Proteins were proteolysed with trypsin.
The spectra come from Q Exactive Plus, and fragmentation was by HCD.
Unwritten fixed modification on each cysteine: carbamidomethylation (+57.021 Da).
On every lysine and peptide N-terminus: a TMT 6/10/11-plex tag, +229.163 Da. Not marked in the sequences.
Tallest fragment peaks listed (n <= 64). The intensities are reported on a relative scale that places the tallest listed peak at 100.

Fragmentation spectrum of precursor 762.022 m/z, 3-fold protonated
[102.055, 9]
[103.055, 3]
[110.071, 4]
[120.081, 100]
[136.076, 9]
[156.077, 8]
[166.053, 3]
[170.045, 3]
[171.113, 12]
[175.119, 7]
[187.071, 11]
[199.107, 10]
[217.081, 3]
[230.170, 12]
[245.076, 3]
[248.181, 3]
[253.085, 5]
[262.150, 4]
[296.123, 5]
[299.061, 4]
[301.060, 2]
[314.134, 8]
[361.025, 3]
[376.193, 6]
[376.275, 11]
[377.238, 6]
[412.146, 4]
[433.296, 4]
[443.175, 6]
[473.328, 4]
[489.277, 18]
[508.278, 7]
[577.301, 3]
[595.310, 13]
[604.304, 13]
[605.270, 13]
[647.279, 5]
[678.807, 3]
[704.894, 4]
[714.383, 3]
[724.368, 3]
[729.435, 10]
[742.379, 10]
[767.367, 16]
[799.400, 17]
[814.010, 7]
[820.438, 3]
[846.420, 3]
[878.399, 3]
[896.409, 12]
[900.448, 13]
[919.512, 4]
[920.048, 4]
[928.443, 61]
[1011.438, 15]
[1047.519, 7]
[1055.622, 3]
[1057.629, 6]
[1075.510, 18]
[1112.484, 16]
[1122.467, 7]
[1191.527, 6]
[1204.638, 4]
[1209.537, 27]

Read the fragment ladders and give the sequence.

A precursor at m/z 762.022 with charge 3+ means a neutral mass of 2283.044 Da.

y series (read from the C-terminus; start 19.018, water plus a proton):
y1 175.119: +156.101 = R
y2 262.150: +87.031 = S
y3 376.193: +114.043 = N
y4 489.277: +113.084 = L/I
y5 604.304: +115.027 = D
y6 767.367: +163.063 = Y
y7 896.409: +129.042 = E
y8 1011.438: +115.029 = D
y9 1112.484: +101.046 = T
y10 1209.537: +97.053 = P
Intact peptide (MH+) less the final y ion: 1074.51 = an unresolved gap

The b-ion series, read from the N-terminus, with a start of 1.007 (one proton):
b1 377.238: +376.231 = F with the terminal +229.16
b2 508.278: +131.040 = M
b3 595.310: +87.032 = S
b4 742.379: +147.069 = F
b5 799.400: +57.021 = G
b6 928.443: +129.043 = E
b7 1075.510: +147.067 = F

The spectrum matches FMSFGEFPTDEYDLNSR, whose calculated mass is 2283.036 Da. The masses do not tell L from I, so that choice is not read from the ladders.

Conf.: 99%
Identified fragments: 120.081 = imm. F; 928.443 = b6; 1209.537 = y10; 489.277 = y4; 1075.510 = b7; 799.400 = b5; 767.367 = y6; 1112.484 = y9; 1011.438 = y8; 605.270 = y10++; 900.448 = a6; 604.304 = y5; 595.310 = b3; 230.170 = tag ion; 896.409 = y7; 171.113 = int PT-CO; 187.071 = int GE; 199.107 = int PT; 742.379 = b4; 102.055 = imm. E; 136.076 = imm. Y; 314.134 = int PTD; 175.119 = y1; 508.278 = b2; 1047.519 = a7; 1191.527 = y10-H2O; 443.175 = int PTDE; 377.238 = b1; 376.193 = y3; 296.123 = int PTD-H2O; 262.150 = y2; 245.076 = int DE; 577.301 = b3-H2O; 714.383 = a4; 678.807 = y11++; 217.081 = int TD; 724.368 = b4-H2O; 878.399 = y7-H2O